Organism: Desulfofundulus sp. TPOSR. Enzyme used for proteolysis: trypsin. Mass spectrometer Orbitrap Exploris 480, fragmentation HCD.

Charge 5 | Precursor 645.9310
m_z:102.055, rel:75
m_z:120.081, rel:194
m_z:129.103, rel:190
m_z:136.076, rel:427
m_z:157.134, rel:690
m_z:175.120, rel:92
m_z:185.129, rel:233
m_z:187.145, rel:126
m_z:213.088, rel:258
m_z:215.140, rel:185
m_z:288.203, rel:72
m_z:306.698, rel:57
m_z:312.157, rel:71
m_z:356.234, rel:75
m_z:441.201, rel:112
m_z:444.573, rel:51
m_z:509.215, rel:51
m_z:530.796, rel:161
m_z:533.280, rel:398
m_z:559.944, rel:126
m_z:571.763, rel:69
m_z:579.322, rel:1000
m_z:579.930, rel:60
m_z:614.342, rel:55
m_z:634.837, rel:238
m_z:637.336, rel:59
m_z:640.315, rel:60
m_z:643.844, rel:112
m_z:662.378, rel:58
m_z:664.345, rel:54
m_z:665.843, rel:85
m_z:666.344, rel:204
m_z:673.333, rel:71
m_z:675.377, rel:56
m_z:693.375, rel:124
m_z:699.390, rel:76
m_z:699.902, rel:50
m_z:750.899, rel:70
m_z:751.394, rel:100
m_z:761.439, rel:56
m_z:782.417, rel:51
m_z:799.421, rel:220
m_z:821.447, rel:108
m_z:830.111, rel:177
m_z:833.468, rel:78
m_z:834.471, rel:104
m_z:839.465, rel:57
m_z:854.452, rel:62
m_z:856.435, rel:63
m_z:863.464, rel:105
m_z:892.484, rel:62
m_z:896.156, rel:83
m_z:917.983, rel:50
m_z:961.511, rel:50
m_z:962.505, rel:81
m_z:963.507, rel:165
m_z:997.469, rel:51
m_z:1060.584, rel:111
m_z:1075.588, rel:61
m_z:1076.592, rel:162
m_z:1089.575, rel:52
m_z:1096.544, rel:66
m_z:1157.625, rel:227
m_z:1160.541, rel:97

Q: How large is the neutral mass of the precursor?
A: The expression (m/z − 1.00728) × 5 evaluates to 3224.619 Da.

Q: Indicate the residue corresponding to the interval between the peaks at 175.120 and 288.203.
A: Spacing 113.083 -> leucine or isoleucine (L/I), residue mass 113.084.

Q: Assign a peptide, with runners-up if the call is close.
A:
* ALYGADKVYDFTLGNPDVEPPAAFKEELR (very strong, 99%)

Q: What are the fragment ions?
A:
- 102.055: immonium E
- 120.081: immonium F
- 136.076: immonium Y
- 157.134: a2
- 175.120: y1
- 185.129: b2
- 187.145: internal TL-CO
- 213.088: internal PD
- 215.140: internal TL
- 288.203: y2
- 312.157: internal PDV
- 441.201: internal PDVE
- 530.796: y9(2+)
- 533.280: y14(3+)
- 579.322: y10(2+)
- 634.837: y11-H2O(2+)
- 643.844: y11(2+)
- 693.375: y12(2+)
- 750.899: y13(2+)
- 751.394: y13(2+)+i
- 799.421: y14(2+)
- 821.447: y6
- 856.435: y15(2+)
- 892.484: y7
- 963.507: y8
- 1060.584: y9
- 1096.544: b10
- 1157.625: y10

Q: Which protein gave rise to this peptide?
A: Aspartate aminotransferase (SAMN02745219_03478, A0A1M6MMJ2, Desulfofundulus thermosubterraneus), residues 29 to 57.

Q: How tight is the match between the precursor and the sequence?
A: Expected m/z 645.9279; deviation +4.8 ppm.

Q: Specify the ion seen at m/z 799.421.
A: That's y14(2+) at m/z 799.421, in other words the last 14 residues (PDVEPPAAFKEELR), charge 2+.

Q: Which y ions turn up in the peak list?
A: y1, y2, y6, y7, y8, y9, y10, y11, y12, y13, y14 and y15.